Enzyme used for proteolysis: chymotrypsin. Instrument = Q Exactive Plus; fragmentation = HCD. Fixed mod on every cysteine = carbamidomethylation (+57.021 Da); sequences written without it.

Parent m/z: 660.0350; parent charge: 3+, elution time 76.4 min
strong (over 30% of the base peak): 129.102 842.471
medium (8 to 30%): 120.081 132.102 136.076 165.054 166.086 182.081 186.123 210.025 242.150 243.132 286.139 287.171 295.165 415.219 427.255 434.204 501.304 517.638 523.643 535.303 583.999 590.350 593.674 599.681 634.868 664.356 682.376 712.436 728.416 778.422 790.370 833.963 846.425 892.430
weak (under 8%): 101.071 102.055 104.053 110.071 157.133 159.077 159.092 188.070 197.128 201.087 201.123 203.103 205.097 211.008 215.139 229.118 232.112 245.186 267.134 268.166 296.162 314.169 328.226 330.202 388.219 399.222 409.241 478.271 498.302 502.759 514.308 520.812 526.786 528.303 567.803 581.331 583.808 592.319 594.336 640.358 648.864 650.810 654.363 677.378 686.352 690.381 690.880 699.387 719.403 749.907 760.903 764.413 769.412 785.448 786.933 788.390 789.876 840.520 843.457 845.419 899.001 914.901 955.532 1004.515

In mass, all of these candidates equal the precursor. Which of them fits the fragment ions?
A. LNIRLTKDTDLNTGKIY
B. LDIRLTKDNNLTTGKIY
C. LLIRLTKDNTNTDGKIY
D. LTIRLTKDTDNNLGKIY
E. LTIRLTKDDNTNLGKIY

Answer: B
Compare the matched b and y ions: 8 for A, 16 for B, 6 for C, 8 for D and 8 for E.

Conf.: 99%
Peak annotations: 136.076 (imm. Y), 182.081 (y(1)), 201.123 (a(2)), 229.118 (b(2)), 287.171 (int TGK), 295.165 (y(2)), 388.219 (int TTGK), 498.302 (b(4)), 526.786 (b(9)-NH3²⁺), 535.303 (b(9)²⁺), 581.331 (y(5)), 583.808 (b(10)-NH3²⁺), 583.999 (y(15)³⁺), 592.319 (b(10)²⁺), 640.358 (b(11)-NH3²⁺), 648.864 (b(11)²⁺), 654.363 (p-NH3³⁺), 664.356 (y(6)-H2O), 682.376 (y(6)), 690.381 (b(12)-H2O²⁺), 690.880 (b(12)-NH3²⁺), 699.387 (b(12)²⁺), 712.436 (b(6)), 749.907 (b(13)²⁺), 769.412 (b(14)-H2O²⁺), 778.422 (b(14)²⁺), 833.963 (b(15)-NH3²⁺), 840.520 (b(7)), 842.471 (b(15)²⁺), 899.001 (b(16)²⁺)